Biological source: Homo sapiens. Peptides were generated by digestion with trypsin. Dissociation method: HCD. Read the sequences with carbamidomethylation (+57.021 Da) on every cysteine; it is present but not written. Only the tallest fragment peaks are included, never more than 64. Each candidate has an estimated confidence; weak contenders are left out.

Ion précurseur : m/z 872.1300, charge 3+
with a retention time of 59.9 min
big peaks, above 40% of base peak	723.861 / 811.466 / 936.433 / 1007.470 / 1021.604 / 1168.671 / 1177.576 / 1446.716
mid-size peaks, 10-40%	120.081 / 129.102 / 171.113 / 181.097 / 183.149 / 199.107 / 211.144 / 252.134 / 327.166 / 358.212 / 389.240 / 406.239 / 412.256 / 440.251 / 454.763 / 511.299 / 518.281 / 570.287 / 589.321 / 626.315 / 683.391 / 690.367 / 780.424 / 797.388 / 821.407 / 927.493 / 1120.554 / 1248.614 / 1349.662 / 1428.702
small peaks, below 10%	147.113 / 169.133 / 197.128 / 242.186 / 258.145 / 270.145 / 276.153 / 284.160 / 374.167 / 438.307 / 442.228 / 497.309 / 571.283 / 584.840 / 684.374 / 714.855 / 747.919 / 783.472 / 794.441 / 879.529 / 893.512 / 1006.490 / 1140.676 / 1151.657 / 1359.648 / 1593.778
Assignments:
mz,ion
120.081,imm. F
129.102,y1-H2O
147.113,y1
169.133,int(PV-CO)
171.113,int(GL)
181.097,int(PT-H2O)
197.128,int(PV)
199.107,int(PT)
211.144,b4-NH3++
242.186,b2
252.134,int(PTA-H2O)
258.145,y2-H2O
270.145,int(PTA)
276.153,y2
284.160,int(PVS)
327.166,int(PTAG)
358.212,int(PLF)
374.167,int(SSAQ)
389.240,y3
406.239,b8++
438.307,b4
440.251,int(PTAGL)
442.228,int(PVSSA)
454.763,b9++
518.281,y4
570.287,int(PVSSAQ)
584.840,b11++
589.321,y5
690.367,y6
714.855,y14-H2O++
723.861,y14++
747.919,b15++
783.472,a8
794.441,b8-NH3
797.388,y15++
811.466,b8
821.407,y7
936.433,y8
1007.470,y9
1021.604,b10
1120.554,y10
1140.676,a11
1168.671,b11
1177.576,y11
1248.614,y12
1349.662,y13
1428.702,y14-H2O
1446.716,y14
1593.778,y15
Peptide matches:
- KLPVSSAQPLFPTAGLADMTAELQ(deam)K [99%]
Elemental formula: C117H192N28O37S; Precursor mass error: -1.6 ppm; Bonds covered: 19 of 24; Source protein: Signal-transducing adaptor protein 2 (STAP2, Q9UGK3); Position in protein: 369-393; Organism: Homo sapiens